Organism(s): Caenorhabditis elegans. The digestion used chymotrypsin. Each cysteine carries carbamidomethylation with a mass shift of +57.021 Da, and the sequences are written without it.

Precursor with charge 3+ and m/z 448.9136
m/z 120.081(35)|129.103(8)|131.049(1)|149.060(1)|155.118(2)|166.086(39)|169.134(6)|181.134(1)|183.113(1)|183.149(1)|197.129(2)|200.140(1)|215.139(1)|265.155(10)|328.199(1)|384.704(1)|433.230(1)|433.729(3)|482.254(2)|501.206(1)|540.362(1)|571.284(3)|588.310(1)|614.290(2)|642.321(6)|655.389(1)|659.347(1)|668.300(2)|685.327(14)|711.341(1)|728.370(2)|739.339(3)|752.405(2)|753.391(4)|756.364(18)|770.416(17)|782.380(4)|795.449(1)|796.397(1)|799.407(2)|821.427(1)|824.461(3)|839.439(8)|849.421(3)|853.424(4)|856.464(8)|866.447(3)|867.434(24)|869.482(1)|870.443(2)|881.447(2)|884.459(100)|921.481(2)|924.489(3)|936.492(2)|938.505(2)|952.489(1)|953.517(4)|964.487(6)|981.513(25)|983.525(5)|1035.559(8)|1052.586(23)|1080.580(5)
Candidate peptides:
1. KAAIRDDNPVVF 0.99
Modified residues: none
Molecular formula: C60H97N17O18
Calculated monoisotopic mass: 1343.7197 Da
Precursor mass error: -0.6 ppm
Backbone bonds with an ion: 8 of 11
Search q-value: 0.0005
Observed mass: 1343.719 Da
Marked peaks: y1 166.086 | y2 265.155 | b2 200.140 | b5 540.362 | b6 655.389 | b6++ 328.199 | b7 770.416 | b8 884.459 | b9 981.513 | b10 1080.580 | b2-NH3 183.113 | b7-H2O 752.405 | b7-NH3 753.391 | b8-H2O 866.447 | b8-NH3 867.434 | b8-H2O++ 433.729 | b9-NH3 964.487 | b9-H2O++ 482.254 | a8 856.464 | a9 953.517 | a10 1052.586 | int. PV-CO 169.134 | int. PV 197.129 | int. RDDN 501.206 | immonium F 120.081